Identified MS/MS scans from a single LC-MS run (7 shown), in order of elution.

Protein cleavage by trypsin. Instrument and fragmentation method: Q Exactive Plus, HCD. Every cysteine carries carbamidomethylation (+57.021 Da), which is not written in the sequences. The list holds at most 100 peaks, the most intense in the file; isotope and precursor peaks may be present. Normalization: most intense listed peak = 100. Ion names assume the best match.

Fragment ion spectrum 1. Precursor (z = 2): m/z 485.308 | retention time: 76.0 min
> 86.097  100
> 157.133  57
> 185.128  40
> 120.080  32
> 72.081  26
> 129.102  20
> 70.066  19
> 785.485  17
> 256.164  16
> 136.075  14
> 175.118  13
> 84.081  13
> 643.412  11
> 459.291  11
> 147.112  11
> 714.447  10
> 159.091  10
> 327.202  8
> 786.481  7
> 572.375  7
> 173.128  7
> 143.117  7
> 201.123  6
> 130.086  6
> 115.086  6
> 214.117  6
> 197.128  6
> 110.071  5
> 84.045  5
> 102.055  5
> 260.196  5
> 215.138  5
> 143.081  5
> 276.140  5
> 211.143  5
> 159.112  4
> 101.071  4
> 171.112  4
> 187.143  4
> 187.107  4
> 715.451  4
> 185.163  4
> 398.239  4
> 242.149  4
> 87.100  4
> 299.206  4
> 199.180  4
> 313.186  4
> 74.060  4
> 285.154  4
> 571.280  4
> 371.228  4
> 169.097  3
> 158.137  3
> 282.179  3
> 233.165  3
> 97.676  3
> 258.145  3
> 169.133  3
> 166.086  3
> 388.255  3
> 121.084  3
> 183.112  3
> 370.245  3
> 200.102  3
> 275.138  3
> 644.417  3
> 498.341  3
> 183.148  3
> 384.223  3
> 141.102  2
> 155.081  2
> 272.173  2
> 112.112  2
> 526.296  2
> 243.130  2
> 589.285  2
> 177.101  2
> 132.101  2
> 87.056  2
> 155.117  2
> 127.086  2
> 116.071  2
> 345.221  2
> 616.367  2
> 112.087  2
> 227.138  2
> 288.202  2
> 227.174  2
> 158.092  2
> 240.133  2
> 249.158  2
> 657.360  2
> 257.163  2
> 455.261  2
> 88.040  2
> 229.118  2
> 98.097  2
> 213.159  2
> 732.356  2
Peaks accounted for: 86.097: imm L/I | 157.133: a2+ | 185.128: b2+ | 129.102: y1-H2O+ | 785.485: y8+ | 256.164: b3+ | 84.081: imm K-NH3 | 643.412: y6+ | 459.291: y4+ | 147.112: y1+ | 714.447: y7+ | 327.202: b4+ | 786.481: y8+ isotope | 572.375: y5+ | 130.086: y1-NH3+ | 115.086: internal AA-CO | 214.117: internal AAA | 84.045: imm Q-NH3 | 260.196: y2+ | 143.081: internal AA | 101.071: imm Q | 715.451: y7+ isotope | 398.239: b5+ | 242.149: internal QL | 87.100: imm L/I isotope | 299.206: a4+ | 313.186: internal IAQ | 371.228: y3-NH3+ | 158.137: a2+ isotope | 388.255: y3+ | 370.245: y3-H2O+ | 200.102: internal AQ | 644.417: y6+ isotope | 384.223: internal AIAQ
Peptide call: ALAAAIAQLK (0.99)
PTMs: none; Monoisotopic mass: 968.6019 Da; Observed mass: 968.601 Da; Order not fixed by the main ion series: A1-L2

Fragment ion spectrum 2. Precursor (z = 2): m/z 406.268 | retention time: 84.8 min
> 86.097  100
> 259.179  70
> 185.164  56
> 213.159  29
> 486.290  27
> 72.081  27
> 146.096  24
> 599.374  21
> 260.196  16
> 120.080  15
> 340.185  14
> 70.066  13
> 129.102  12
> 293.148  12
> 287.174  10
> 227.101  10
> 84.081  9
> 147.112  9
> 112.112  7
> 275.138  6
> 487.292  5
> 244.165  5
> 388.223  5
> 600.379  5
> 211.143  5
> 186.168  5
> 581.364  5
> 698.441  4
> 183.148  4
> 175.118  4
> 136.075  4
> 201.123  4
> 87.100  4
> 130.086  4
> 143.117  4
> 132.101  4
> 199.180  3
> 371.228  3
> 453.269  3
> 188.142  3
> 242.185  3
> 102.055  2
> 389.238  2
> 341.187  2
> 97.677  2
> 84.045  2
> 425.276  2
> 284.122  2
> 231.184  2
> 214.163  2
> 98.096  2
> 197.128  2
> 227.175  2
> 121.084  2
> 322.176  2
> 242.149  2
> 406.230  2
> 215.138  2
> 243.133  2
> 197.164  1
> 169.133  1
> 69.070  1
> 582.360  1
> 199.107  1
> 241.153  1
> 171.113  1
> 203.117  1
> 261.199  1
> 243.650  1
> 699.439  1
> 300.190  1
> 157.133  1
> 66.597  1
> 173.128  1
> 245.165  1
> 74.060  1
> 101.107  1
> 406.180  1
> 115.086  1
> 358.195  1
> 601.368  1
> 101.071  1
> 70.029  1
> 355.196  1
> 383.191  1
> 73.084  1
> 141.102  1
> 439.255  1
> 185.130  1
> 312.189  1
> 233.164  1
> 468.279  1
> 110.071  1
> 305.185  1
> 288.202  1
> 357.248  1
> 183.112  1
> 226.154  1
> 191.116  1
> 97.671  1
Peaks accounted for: 86.097: imm L/I | 185.164: a2+ | 213.159: b2+ | 486.290: y4+ | 72.081: imm V | 599.374: y5+ | 340.185: internal EIP | 70.066: imm P | 129.102: y1-H2O+ | 84.081: imm K-NH3 | 147.112: y1+ | 487.292: y4+ isotope | 244.165: y2+ | 600.379: y5+ isotope | 211.143: internal IP | 186.168: a2+ isotope | 581.364: y5-H2O+ | 698.441: y6+ | 183.148: internal IP-CO | 87.100: imm L/I isotope | 130.086: y1-NH3+ | 453.269: internal IEIP | 102.055: imm E | 341.187: internal EIP isotope | 84.045: imm E-H2O | 214.163: b2+ isotope | 322.176: internal EIP-H2O | 215.138: internal IE-CO | 243.133: internal IE | 243.650: y4++ | 699.439: y6+ isotope | 300.190: y5++ | 101.107: imm K | 73.084: imm V isotope | 468.279: y4-H2O+ | 357.248: y3+ | 226.154: y2-H2O+
Peptide call: LVIEIPK (0.90)
PTMs: none; Monoisotopic mass: 810.5215 Da; Observed mass: 810.521 Da; Order not fixed by the main ion series: none

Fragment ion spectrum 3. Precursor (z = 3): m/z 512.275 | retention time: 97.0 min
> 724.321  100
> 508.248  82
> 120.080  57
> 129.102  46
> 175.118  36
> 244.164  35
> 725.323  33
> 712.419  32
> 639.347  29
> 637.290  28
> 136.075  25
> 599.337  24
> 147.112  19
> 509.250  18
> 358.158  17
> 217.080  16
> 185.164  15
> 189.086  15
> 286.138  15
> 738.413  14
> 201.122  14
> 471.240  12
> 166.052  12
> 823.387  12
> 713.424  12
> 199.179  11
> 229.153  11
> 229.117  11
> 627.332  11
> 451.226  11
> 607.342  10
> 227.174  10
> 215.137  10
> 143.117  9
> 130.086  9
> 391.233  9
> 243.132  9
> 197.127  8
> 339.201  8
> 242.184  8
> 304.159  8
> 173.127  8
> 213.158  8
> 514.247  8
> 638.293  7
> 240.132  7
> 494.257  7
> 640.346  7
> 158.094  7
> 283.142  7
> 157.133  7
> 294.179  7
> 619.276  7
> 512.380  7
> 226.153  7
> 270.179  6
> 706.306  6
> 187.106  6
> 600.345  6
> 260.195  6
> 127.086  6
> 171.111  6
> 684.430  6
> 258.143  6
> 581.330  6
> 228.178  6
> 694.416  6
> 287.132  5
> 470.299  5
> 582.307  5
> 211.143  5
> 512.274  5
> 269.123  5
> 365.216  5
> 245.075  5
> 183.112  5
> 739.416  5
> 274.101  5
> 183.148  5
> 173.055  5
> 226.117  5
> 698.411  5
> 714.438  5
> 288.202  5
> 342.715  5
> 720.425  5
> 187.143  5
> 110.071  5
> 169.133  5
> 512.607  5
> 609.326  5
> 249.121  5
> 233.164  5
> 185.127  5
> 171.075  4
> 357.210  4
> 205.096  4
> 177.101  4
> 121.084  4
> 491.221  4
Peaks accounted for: 724.321: y6+ | 508.248: y4+ | 120.080: imm F | 175.118: y1+ | 725.323: y6+ isotope | 712.419: b6+ | 637.290: y5+ | 599.337: b5+ | 509.250: y4+ isotope | 358.158: internal LDE | 217.080: internal SE | 185.164: internal LV-CO | 189.086: internal SE-CO | 201.122: internal LD-CO | 471.240: internal LDEL | 823.387: y7+ | 713.424: b6+ isotope | 229.117: internal LD | 451.226: y3+ | 215.137: internal EL-CO | 243.132: internal EL | 242.184: b2+ | 304.159: y2+ | 213.158: internal LV | 638.293: y5+ isotope | 158.094: y1-NH3+ | 619.276: y5-H2O+ | 706.306: y6-H2O+ | 187.106: internal VS | 600.345: b5+ isotope | 581.330: b5-H2O+ | 287.132: y2-NH3+ | 470.299: b4+ | 582.307: b5-NH3+ | 512.274: precursor+++ | 245.075: internal DE | 274.101: internal SEG | 226.117: y3++ | 169.133: b3-H2O++ | 512.607: precursor+++ isotope | 357.210: internal KLD | 205.096: internal GF | 177.101: internal GF-CO | 121.084: imm F isotope | 491.221: y4-NH3+
Peptide call: IKLDELVSEGFER (0.98)
PTMs: none; Monoisotopic mass: 1533.8039 Da; Observed mass: 1533.803 Da; Order not fixed by the main ion series: I1-K2, L3-D4

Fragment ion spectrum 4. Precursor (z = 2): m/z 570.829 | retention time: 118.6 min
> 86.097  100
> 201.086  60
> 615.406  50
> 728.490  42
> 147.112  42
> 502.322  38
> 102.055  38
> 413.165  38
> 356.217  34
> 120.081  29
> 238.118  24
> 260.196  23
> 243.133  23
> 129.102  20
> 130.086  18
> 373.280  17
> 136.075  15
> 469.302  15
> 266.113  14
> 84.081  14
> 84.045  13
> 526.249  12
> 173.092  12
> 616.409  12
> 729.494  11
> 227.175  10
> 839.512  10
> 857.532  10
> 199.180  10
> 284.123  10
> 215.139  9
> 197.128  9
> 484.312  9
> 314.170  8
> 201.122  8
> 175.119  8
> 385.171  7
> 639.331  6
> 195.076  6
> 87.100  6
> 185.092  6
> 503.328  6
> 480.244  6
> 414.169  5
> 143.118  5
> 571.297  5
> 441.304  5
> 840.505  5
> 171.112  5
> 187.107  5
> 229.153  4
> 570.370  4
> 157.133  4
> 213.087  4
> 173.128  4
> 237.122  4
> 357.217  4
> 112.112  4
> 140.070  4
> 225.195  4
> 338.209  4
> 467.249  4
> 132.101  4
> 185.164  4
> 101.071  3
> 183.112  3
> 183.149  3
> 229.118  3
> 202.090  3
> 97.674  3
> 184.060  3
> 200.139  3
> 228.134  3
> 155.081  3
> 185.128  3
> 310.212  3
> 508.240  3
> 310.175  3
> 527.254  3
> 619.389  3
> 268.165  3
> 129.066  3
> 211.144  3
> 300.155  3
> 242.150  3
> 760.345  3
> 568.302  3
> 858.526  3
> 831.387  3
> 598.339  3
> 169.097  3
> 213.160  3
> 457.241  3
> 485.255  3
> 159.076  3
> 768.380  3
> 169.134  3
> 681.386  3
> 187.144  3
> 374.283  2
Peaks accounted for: 86.097: imm L/I | 201.086: internal AE | 615.406: y5+ | 728.490: y6+ | 147.112: y1+ | 502.322: y4+ | 102.055: imm E | 413.165: b4+ | 356.217: internal ELI | 260.196: y2+ | 243.133: internal EL | 129.102: y1-H2O+ | 130.086: y1-NH3+ | 373.280: y3+ | 469.302: internal LIEL | 266.113: b3-H2O+ | 84.081: imm K-NH3 | 84.045: a1+ | 526.249: b5+ | 173.092: internal TA | 616.409: y5+ isotope | 729.494: y6+ isotope | 227.175: internal LI | 857.532: y7+ | 199.180: internal LI-CO | 284.123: b3+ | 215.139: internal EL-CO | 484.312: y4-H2O+ | 314.170: internal AEL | 385.171: a4+ | 639.331: b6+ | 195.076: b2-H2O+ | 87.100: imm L/I isotope | 185.092: a2+ | 503.328: y4+ isotope | 414.169: b4+ isotope | 840.505: y7-NH3+ | 213.087: b2+ | 357.217: internal ELI isotope | 338.209: internal ELI-H2O | 101.071: imm Q | 202.090: internal AE isotope | 155.081: internal TA-H2O | 508.240: b5-H2O+ | 527.254: b5+ isotope | 768.380: b7+ | 374.283: y3+ isotope
Peptide call: [Gln->pyro-Glu]-QTAELIELIK (0.99)
PTMs: cyclisation to pyroglutamate on the N-terminus; Monoisotopic mass: 1139.6438 Da; Observed mass: 1139.643 Da; Order not fixed by the main ion series: Q1-T2

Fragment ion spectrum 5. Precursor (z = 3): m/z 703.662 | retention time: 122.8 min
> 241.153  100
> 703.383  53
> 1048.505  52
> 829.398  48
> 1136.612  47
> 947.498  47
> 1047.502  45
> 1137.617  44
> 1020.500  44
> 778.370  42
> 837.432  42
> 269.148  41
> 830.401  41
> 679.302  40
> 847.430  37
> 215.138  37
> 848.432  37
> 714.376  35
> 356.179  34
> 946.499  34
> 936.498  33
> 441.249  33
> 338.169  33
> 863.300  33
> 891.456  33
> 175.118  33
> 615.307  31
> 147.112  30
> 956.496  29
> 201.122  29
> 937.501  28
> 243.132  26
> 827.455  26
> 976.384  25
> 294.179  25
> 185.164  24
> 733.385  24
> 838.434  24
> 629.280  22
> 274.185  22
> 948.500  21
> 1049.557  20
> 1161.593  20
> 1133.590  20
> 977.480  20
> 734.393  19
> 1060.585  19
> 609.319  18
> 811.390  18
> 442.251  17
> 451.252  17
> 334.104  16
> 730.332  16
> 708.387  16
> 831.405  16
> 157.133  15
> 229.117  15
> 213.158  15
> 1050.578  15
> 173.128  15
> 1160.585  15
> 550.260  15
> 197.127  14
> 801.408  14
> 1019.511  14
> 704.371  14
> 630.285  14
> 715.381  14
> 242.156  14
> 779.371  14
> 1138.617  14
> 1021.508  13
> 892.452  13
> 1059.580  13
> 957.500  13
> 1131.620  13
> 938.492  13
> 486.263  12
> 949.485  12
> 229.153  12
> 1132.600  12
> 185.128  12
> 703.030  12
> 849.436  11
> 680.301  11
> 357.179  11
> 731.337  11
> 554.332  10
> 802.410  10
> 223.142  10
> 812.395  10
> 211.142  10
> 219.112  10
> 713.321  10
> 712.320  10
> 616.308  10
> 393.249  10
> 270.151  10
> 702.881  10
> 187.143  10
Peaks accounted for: 1020.500: y8+ | 778.370: y6+ | 679.302: y5+ | 714.376: y6-CH4SO+ | 863.300: b8+ | 891.456: y7+ | 175.118: y1+ | 615.307: y5-CH4SO+ | 956.496: y8-CH4SO+ | 827.455: y7-CH4SO+ | 976.384: b9+ | 274.185: y2+ | 1133.590: y9+ | 334.104: b3+ | 550.260: y4+ | 715.381: y6-CH4SO+ isotope | 779.371: y6+ isotope | 1021.508: y8+ isotope | 892.452: y7+ isotope | 957.500: y8-CH4SO+ isotope | 486.263: y4-CH4SO+ | 680.301: y5+ isotope | 616.308: y5-CH4SO+ isotope
Peptide call: ADM[Oxidation]VDDAELLELVEM[Oxidation]EVR (0.99)
PTMs: oxidation on M3 and oxidation on M15; Monoisotopic mass: 2107.9653 Da; Observed mass: 2107.964 Da; Order not fixed by the main ion series: A1-M3, V4-E8, M15-E16

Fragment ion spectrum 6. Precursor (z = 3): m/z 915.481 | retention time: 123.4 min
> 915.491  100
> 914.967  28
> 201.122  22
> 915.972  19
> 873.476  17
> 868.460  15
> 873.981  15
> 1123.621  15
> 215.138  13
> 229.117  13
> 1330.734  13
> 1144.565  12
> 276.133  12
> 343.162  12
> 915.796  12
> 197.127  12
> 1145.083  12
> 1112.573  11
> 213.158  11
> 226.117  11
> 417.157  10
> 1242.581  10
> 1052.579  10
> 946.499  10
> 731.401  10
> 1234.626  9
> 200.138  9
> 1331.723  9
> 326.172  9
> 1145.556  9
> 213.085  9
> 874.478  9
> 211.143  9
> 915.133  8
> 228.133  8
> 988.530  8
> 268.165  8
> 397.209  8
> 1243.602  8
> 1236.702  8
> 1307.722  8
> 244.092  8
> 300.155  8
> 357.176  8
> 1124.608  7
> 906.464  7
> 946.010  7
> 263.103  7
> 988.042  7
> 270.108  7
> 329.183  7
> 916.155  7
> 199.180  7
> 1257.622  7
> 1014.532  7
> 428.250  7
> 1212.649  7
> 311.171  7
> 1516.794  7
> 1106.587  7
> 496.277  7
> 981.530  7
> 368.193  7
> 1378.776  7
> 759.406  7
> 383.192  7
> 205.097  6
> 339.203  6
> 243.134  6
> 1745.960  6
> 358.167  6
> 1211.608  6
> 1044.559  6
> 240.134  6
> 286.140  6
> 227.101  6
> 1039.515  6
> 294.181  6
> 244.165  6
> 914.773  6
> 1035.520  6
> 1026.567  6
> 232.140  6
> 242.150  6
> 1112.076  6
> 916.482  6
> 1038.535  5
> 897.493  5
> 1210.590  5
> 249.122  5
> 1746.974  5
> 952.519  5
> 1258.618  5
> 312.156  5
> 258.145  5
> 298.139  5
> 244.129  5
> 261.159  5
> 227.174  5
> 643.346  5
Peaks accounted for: 873.476: y18++ | 868.460: y8+ | 873.981: y18++ isotope | 1123.621: y11+ | 276.133: b3+ | 1112.573: y23++ isotope | 1052.579: y10+ | 731.401: y7+ | 874.478: y18++ 2nd isotope | 1236.702: y12+ | 300.155: internal LEG | 988.042: y21++ | 329.183: y6-NH3++ | 311.171: internal APAA | 1106.587: y11-NH3+ | 368.193: internal PAAQ | 1378.776: y14+ | 205.097: b2+ | 1745.960: y18+ | 240.134: internal APA | 294.181: y5++ | 232.140: y2+ | 1112.076: y23++ | 1746.974: y18+ isotope | 952.519: y20++ | 258.145: internal GSL
Peptide call: GFAFVTM[Oxidation]ASAPAAQAAIAALHGSLLEGR (0.99)
PTMs: oxidation on M7; Monoisotopic mass: 2743.4116 Da; Observed mass: 2743.421 Da; Order not fixed by the main ion series: G1-F2, F4-V5, T6-M7, S9-A10, P11-Q14, A19-L20, G22-S23, L24-E26, G27-R28

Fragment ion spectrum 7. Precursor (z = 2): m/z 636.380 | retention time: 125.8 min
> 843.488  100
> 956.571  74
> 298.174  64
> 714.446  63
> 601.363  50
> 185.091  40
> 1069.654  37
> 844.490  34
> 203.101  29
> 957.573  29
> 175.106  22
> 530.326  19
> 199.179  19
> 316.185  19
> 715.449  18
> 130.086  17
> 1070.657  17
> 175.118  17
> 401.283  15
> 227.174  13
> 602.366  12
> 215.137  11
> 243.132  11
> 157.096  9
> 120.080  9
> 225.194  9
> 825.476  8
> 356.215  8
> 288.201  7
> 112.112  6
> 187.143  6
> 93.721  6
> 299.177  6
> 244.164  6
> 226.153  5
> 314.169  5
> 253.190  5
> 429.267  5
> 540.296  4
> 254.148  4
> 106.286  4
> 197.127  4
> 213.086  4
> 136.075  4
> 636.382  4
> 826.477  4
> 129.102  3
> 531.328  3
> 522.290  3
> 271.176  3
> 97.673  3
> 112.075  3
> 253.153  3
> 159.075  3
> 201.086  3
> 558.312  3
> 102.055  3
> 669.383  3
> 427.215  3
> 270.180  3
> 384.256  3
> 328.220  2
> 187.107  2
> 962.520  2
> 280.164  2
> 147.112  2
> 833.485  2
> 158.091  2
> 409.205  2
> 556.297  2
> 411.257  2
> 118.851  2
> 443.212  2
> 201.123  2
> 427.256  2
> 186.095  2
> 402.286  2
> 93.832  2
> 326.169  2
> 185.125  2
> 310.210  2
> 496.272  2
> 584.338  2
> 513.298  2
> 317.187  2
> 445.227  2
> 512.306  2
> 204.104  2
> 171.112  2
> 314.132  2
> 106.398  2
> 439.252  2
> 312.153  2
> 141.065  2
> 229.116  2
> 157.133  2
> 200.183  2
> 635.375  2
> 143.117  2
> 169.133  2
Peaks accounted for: 843.488: y7+ | 956.571: y8+ | 298.174: b3-H2O+ | 714.446: y6+ | 601.363: y5+ | 185.091: b2-H2O+ | 1069.654: y9+ | 844.490: y7+ isotope | 203.101: b2+ | 957.573: y8+ isotope | 175.106: a2+ | 530.326: y4+ | 199.179: internal LL-CO | 316.185: b3+ | 715.449: y6+ isotope | 1070.657: y9+ isotope | 175.118: y1+ | 401.283: y3+ | 227.174: internal LL | 602.366: y5+ isotope | 215.137: internal TL | 243.132: internal LE | 825.476: y7-H2O+ | 356.215: internal LLE | 288.201: y2+ | 187.143: internal TL-CO | 299.177: b3-H2O+ isotope | 314.169: internal ELA | 429.267: b4+ | 540.296: b5-H2O+ | 197.127: internal TL-H2O | 636.382: precursor++ | 826.477: y7-H2O+ isotope | 531.328: y4+ isotope | 271.176: y2-NH3+ | 201.086: internal AE | 558.312: b5+ | 102.055: imm E | 384.256: y3-NH3+ | 328.220: internal TLL | 158.091: y1-NH3+ | 411.257: b4-H2O+ | 443.212: internal ELAE | 186.095: b2-H2O+ isotope | 402.286: y3+ isotope | 185.125: internal LA | 310.210: internal TLL-H2O | 584.338: y5-NH3+ | 513.298: y4-NH3+ | 317.187: b3+ isotope | 204.104: b2+ isotope | 157.133: internal LA-CO | 200.183: internal LL-CO isotope
Peptide call: TTLLELAELLR (0.99)
PTMs: none; Monoisotopic mass: 1270.7497 Da; Observed mass: 1270.745 Da; Order not fixed by the main ion series: none